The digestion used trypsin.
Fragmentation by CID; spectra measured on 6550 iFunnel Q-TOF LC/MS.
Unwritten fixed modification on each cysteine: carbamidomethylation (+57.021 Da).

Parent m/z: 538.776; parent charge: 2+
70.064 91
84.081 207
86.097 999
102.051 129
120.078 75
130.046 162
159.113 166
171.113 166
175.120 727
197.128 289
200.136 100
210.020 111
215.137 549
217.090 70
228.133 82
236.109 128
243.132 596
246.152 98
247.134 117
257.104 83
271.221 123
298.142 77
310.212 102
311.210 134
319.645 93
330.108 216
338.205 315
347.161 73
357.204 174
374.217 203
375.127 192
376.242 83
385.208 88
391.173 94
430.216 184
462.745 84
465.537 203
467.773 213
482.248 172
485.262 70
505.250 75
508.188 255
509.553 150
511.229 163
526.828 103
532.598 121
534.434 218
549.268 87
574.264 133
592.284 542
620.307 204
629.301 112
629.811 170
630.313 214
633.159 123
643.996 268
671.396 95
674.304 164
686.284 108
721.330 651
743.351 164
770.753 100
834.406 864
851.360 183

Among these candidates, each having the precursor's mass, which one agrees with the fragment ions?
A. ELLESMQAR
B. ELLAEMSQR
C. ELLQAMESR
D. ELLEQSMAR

Choose A, ELLESMQAR.

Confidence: secure, 99%
Matched peaks: immonium L/I = 86.097; y1 = 175.120; a2 = 215.137; b2 = 243.132; y2 = 246.152; b3-H2O = 338.205; y3 = 374.217; b4 = 485.262; y4 = 505.250; y5 = 592.284; y6 = 721.330; y7 = 834.406